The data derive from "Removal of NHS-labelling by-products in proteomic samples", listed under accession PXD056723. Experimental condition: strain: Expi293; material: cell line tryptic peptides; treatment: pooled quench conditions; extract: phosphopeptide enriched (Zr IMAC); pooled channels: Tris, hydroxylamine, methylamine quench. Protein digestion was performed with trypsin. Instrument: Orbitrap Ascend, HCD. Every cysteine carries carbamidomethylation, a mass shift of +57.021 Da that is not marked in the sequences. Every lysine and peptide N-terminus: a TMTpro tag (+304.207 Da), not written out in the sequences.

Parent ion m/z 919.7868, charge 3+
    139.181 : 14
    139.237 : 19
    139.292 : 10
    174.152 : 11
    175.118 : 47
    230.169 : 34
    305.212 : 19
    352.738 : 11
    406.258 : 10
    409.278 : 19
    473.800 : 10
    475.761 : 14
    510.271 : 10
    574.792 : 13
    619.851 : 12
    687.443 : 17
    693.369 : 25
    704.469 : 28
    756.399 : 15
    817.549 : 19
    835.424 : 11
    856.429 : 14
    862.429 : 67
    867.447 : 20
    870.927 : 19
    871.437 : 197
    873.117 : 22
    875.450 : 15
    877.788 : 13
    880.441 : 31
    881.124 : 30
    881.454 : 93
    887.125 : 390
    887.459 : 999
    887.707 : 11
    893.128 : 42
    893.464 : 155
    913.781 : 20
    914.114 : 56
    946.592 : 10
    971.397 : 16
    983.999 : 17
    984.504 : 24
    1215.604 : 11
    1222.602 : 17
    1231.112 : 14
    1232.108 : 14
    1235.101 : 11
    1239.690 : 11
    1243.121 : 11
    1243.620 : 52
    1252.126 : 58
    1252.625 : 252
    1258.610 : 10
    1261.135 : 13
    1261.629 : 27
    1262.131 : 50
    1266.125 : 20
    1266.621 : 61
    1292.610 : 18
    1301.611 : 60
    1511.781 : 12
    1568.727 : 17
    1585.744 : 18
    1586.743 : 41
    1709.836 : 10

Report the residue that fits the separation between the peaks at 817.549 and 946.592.
They sit 129.043 apart, and that matches glutamate (E) (residue mass 129.043).

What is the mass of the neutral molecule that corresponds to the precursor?
With 1.00728 as the proton mass, (m/z − 1.00728) × 3 = 2756.339 Da.

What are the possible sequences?
- TASETRS[Phospho]EGSEYEEIPKR | highly likely, 95%

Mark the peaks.
175.12: y1, 704.47: y3, 352.74: y3²⁺, 817.55: y4, 409.28: y4²⁺, 946.59: y5, 473.80: y5²⁺, 619.85: y7²⁺, 1511.78: y10, 756.40: y10²⁺, 406.26: b1, 693.37: b4, 475.76: b6²⁺, 687.44: y3-NH3, 984.00: y14-H3PO4²⁺, 510.27: b7-H3PO4²⁺, 574.79: b8-H3PO4²⁺, 1243.12: b17-H3PO4²⁺, 887.13: prec-H3PO4³⁺, 913.78: prec-H2O³⁺, 914.11: prec-NH3³⁺, 305.21: tag ion, 887.46: prec-H3PO4³⁺ M+1, 984.50: y14-H3PO4²⁺ M+1

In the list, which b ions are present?
b1, b4 and b6.

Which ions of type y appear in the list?
y1, y3, y4, y5, y7 and y10.